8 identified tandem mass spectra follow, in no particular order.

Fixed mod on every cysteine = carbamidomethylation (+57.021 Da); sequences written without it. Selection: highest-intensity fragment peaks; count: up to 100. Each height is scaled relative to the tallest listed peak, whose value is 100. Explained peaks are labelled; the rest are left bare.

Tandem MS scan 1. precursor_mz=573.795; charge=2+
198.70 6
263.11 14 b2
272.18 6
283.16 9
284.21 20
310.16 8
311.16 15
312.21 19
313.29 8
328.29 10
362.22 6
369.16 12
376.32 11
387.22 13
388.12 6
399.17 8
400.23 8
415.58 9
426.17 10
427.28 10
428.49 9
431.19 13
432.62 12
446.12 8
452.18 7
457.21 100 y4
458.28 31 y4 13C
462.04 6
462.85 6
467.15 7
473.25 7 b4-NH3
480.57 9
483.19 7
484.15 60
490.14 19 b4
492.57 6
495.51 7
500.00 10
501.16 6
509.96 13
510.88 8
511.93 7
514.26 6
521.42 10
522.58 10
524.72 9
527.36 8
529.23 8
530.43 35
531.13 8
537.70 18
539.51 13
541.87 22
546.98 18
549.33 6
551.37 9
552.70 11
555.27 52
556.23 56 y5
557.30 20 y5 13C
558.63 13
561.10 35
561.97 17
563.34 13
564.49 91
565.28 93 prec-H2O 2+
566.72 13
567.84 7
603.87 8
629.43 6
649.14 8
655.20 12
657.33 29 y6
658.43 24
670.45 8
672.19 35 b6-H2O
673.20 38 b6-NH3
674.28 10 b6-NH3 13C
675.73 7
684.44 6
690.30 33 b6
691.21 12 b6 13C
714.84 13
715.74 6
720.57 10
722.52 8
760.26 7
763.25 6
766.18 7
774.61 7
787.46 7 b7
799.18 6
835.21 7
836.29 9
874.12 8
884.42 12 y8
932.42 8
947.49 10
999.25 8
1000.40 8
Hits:
1) M[+15.9949]DNITVPVNK [99%]
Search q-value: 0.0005
Source protein: Mannosylglycoprotein endo-beta-mannosidase (KP509_26G022600, A0A8T2RKB3)

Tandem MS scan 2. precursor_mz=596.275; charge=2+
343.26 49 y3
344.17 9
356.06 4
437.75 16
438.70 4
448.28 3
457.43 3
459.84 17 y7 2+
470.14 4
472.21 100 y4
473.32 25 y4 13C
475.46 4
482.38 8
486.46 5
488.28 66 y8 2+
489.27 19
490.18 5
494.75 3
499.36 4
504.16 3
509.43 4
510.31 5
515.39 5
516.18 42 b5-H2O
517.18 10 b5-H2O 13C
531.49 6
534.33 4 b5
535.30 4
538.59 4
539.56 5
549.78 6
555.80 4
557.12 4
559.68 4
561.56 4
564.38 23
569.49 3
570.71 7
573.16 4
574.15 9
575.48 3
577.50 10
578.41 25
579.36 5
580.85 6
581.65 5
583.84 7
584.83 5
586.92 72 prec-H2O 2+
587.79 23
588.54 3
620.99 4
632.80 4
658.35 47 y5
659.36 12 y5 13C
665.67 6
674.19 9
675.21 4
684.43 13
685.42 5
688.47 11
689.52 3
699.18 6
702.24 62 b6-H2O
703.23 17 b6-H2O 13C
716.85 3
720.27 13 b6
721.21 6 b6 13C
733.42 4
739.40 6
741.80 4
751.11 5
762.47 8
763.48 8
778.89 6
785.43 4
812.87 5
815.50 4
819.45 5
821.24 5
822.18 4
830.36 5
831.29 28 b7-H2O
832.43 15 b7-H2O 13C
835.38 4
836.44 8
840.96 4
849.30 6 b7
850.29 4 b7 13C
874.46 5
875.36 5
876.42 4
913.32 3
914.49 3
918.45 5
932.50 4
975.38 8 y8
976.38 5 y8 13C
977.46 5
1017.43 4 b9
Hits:
1) ESGPYWEPAR [99%]
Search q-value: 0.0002
Source protein: Methyltransferase type 11 domain-containing protein (KP509_05G039200, A0A8T2UXS4)

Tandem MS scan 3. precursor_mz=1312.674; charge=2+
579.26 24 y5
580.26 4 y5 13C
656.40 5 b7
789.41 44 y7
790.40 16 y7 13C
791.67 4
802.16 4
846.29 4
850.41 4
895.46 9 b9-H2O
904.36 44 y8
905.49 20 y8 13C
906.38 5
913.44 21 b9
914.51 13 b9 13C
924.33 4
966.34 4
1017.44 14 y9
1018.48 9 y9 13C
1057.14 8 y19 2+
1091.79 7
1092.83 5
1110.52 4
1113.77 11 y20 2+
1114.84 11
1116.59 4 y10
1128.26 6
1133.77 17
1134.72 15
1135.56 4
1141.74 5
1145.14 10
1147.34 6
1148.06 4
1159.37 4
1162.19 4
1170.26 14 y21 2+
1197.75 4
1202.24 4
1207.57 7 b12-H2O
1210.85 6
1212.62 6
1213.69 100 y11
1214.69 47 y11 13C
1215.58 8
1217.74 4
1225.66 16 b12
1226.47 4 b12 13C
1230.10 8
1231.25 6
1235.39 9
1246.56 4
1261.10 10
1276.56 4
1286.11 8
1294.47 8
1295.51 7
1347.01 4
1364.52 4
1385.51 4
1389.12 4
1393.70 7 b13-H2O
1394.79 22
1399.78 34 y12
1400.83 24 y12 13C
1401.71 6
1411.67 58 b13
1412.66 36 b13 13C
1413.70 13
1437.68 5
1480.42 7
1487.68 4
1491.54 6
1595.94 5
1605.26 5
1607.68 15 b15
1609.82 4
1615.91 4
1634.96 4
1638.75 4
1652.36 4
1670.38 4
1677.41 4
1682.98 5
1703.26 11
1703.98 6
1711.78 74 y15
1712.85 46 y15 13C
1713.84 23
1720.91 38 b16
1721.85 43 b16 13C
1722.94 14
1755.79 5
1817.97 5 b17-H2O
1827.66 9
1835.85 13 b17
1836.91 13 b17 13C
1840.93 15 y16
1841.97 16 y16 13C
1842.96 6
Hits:
1) DAVILGSQEPSQWPVIDPLPSYGR [99%]
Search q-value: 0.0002
Source protein: Polygalacturonase (KP509_12G061000, A0A8T2TP40)

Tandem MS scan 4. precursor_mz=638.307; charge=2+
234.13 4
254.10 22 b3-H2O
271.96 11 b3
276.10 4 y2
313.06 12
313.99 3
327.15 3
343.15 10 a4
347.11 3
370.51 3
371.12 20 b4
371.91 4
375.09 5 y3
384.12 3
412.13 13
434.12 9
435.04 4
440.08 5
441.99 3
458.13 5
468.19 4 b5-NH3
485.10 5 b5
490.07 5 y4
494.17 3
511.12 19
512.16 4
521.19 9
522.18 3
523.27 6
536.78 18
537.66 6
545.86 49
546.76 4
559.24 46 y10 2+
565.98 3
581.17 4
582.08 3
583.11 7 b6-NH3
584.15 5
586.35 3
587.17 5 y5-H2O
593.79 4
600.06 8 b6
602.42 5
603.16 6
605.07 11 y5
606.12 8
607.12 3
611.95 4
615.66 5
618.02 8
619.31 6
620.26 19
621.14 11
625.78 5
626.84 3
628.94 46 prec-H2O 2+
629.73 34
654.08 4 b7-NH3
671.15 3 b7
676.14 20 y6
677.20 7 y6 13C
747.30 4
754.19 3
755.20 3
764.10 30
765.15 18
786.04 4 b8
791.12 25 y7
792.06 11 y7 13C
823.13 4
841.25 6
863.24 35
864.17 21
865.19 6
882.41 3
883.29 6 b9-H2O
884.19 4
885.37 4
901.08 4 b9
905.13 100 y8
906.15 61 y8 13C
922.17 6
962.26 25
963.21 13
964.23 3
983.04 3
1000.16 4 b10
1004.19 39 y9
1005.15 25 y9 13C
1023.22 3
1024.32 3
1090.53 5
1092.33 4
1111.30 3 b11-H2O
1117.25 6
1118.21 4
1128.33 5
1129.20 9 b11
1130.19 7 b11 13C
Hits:
1) ASLVNDADDVEK [99%]
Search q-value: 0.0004
Source protein: inorganic diphosphatase (KP509_30G003600, A0A8T2R073)

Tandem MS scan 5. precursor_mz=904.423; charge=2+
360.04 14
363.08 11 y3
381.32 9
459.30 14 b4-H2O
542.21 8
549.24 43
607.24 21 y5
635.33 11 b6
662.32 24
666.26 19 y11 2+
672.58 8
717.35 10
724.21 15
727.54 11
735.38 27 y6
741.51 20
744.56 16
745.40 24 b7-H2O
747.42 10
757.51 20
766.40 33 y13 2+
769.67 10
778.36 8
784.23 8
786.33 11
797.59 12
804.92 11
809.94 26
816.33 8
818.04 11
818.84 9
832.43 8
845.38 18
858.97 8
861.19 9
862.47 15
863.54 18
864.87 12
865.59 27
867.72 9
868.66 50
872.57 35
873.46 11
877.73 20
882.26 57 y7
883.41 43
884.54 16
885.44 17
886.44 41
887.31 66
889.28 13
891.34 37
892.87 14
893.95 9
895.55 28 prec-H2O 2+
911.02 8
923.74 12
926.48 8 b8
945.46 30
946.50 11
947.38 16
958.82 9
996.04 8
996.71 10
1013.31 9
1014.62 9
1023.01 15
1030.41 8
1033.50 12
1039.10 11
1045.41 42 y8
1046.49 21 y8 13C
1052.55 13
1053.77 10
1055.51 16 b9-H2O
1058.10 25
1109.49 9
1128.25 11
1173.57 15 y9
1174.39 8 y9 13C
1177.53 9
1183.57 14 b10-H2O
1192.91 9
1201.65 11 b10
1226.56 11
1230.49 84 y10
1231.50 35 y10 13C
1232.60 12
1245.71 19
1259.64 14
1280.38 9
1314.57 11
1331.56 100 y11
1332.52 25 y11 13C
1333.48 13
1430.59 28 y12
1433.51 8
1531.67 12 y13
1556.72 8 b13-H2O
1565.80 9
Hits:
1) LYTVTGQYFQEDESK [99%]
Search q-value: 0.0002
Source protein: PsbP C-terminal domain-containing protein (KP509_16G011400, A0A8T2T0U6)

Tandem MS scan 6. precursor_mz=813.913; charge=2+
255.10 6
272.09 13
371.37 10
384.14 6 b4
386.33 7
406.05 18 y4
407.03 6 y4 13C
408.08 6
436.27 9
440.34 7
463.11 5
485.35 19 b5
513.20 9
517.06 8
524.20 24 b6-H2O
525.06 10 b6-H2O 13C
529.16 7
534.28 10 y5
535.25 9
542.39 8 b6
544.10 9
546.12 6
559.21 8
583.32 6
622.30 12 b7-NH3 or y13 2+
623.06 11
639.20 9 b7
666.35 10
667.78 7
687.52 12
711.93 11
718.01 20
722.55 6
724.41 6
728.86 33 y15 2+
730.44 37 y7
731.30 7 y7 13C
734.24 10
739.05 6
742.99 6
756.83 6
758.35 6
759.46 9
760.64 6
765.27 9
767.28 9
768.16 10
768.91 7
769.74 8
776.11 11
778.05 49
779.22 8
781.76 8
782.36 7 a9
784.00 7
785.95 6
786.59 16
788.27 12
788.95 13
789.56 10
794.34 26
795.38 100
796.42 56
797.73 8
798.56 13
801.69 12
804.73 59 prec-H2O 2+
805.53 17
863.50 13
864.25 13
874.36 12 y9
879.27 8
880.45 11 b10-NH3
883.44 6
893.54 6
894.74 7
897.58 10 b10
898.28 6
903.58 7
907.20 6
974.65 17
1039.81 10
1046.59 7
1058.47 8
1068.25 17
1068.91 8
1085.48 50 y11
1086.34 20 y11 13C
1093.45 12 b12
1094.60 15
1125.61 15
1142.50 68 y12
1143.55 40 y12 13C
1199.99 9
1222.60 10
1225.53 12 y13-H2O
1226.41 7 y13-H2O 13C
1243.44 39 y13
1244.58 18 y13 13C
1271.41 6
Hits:
1) AVNVTGPNGSPVQGSSR [99%]
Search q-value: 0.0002
Source protein: Uncharacterized protein (KP509_22G017900, A0A8T2S537)

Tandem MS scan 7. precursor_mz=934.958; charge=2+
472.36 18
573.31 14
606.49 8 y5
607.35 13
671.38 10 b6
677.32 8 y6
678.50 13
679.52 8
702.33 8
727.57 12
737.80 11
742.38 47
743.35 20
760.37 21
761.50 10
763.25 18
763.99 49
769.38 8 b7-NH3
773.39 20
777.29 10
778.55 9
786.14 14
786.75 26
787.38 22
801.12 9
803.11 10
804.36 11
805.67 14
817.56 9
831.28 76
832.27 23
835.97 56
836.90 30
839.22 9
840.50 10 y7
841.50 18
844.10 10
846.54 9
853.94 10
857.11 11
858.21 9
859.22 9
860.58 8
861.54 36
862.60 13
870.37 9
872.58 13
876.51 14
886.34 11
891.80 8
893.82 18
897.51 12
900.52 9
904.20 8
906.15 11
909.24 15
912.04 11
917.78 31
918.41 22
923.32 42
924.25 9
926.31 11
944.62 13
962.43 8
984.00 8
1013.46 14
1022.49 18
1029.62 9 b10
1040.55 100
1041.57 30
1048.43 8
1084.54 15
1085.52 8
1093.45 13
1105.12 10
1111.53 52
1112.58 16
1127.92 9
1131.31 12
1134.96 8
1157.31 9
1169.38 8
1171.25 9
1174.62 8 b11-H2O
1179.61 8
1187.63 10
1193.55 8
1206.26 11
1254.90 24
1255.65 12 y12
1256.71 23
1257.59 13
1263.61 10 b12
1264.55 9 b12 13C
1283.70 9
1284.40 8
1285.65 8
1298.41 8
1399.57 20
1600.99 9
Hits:
1) IEEELGDAATYAGLNFR [90%]
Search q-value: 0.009
Source protein: phosphopyruvate hydratase (KP509_31G055000, A0A8T2QYW8)

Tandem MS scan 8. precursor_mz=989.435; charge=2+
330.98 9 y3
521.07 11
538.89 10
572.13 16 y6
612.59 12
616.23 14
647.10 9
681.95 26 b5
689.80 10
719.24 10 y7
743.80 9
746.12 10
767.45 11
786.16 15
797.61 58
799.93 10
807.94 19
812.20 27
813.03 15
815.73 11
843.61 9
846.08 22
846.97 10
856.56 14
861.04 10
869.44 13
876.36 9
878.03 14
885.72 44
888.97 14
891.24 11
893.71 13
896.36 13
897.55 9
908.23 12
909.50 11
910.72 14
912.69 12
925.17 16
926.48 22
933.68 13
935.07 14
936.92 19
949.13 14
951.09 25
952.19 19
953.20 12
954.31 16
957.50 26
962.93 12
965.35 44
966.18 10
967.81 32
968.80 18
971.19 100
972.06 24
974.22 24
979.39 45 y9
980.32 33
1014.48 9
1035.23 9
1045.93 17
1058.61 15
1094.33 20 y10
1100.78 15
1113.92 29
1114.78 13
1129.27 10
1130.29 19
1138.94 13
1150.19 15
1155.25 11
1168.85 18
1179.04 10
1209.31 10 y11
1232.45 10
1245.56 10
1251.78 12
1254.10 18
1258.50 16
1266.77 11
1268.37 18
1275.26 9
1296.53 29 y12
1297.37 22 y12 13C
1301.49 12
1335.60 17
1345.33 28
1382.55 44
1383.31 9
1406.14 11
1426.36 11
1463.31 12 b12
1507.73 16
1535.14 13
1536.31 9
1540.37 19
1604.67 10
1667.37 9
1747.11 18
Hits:
1) M[+15.9949]YQNESDDPYFGAIVGR [90%]
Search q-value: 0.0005
Source protein: Aldose 1-epimerase (KP509_35G044900, A0A8T2QEY3)

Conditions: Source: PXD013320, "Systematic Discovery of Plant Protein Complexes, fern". Origin (species): Ceratopteris richardii. The protein sample was treated with trypsin for digestion. Which instrument? Orbitrap Fusion. MS2 resolution: low (0.5 m/z tolerance).